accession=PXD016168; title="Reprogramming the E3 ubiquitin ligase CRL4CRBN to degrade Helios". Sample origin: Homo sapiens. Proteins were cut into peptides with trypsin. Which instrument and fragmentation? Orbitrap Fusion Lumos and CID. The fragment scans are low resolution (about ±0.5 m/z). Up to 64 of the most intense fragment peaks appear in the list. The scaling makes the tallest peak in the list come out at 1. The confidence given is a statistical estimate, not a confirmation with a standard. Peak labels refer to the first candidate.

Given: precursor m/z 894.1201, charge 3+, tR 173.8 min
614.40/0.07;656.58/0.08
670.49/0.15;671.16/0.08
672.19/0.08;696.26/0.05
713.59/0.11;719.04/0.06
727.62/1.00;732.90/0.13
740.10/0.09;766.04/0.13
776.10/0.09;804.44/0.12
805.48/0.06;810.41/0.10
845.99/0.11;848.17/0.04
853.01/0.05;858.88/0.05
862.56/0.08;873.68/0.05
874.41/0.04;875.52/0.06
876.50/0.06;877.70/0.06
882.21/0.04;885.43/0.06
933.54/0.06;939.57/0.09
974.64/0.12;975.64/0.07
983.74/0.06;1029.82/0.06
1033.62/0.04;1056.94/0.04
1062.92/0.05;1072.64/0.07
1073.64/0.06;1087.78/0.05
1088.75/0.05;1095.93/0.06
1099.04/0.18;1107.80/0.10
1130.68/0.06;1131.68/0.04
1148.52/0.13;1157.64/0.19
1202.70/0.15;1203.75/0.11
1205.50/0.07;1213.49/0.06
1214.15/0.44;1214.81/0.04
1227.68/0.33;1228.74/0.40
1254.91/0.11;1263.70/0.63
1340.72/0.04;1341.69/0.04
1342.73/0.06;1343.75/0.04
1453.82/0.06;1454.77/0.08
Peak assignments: {"614.40": "y11^2", "670.49": "b10^2", "727.62": "b11^2", "740.10": "y13^2", "776.10": "b12^2", "804.44": "b5", "805.48": "b5 iso1", "853.01": "b14^2", "875.52": "b6", "974.64": "b7", "975.64": "b7 iso1", "983.74": "b16^2", "1033.62": "y9", "1087.78": "b8", "1107.80": "b18^2", "1130.68": "y10", "1131.68": "y10 iso1", "1148.52": "b19-H2O^2 or b19-NH3^2", "1202.70": "b9", "1203.75": "b9 iso1", "1227.68": "y11", "1341.69": "y12", "1453.82": "b11"}
Leading candidate: [TMT6plex]-ISVC[Carbamidomethyl]DAVLDHNPPGC[Carbamidomethyl]TFTVLVH (firm)
Chemical formula: C115[13C]4H187N30[15N]O35S2
Monoisotopic mass: 2679.3352 Da
Bonds covered: 12 of 21
Taxon: Homo sapiens
Termini: one end was not made by the enzyme